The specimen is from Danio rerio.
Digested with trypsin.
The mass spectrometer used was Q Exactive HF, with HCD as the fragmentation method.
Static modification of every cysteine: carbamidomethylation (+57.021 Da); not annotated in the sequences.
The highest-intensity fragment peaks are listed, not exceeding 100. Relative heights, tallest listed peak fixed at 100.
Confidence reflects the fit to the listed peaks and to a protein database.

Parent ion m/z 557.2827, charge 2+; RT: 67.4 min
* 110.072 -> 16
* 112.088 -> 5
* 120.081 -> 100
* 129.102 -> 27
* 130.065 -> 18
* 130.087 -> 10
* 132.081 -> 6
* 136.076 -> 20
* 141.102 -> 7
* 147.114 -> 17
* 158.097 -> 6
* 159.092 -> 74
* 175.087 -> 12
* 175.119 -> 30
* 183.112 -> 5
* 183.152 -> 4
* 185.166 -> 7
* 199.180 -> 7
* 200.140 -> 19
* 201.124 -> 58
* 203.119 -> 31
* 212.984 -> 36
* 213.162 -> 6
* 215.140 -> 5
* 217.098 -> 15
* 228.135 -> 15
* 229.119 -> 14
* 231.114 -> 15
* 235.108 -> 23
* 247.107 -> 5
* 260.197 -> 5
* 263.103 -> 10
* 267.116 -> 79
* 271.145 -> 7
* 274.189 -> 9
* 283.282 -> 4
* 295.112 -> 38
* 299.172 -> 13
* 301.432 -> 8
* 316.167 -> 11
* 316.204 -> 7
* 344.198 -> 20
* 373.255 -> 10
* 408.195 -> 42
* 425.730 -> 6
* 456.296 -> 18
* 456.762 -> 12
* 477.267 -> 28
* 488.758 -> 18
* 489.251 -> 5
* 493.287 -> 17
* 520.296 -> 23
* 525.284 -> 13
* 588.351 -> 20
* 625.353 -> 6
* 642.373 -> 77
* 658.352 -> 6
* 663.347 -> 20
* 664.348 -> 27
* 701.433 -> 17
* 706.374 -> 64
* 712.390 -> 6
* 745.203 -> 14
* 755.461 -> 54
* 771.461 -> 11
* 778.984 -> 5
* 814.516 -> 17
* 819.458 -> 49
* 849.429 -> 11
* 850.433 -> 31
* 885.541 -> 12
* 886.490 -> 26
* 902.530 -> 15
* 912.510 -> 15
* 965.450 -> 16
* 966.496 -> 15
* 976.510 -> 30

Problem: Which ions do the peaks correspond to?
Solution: imm R-NH3 at 112.088, imm F at 120.081, imm W at 159.092, y1 at 175.119, b2-CH4SO at 231.114, a2 at 267.116, y2 at 274.189, b2 at 295.112, b3-CH4SO at 344.198, y3 at 373.255, b3 at 408.195, y4-CH4SO at 456.296, y4 at 520.296, precursor-CH4SO(2+) at 525.284, y5-CH4SO at 642.373, y5 at 706.374, y6-CH4SO at 755.461, y6 at 819.458, y7-CH4SO at 902.530

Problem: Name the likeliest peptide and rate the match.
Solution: M(+15.99)FLWM(+15.99)VVR (confidence 0.99)

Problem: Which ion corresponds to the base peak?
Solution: What appears at m/z 120.081 is imm F, namely the immonium ion of phenylalanine.

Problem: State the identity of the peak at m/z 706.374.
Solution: m/z 706.374 is y5: the last 5 residues (WMVVR), charge 1+.